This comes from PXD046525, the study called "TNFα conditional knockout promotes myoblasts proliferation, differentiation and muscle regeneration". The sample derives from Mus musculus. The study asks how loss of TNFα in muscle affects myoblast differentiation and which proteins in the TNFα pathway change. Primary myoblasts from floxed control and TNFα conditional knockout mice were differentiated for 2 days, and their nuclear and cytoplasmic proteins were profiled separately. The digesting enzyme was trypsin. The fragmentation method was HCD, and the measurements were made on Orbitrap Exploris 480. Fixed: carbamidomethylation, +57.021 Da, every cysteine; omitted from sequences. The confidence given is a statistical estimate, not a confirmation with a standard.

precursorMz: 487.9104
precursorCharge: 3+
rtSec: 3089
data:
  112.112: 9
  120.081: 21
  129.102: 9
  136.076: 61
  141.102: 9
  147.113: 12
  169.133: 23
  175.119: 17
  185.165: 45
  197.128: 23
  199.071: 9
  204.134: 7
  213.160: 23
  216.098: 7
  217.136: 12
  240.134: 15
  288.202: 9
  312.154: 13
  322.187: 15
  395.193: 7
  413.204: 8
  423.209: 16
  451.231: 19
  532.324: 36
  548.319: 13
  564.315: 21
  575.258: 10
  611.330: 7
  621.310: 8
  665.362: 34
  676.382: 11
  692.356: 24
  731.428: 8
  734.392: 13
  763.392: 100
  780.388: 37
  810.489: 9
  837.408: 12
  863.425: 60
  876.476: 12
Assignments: 175.119 [y1 +R], 288.202 [y2 +L], 611.330 [y5 +AHD], 216.098 [b2 +SQ], 199.071 [b2-NH3], 136.076 [immonium Y]
Shortlist:
#1 SQYLMEVAHDLR | 45%
Precursor neutral mass: 1460.709 Da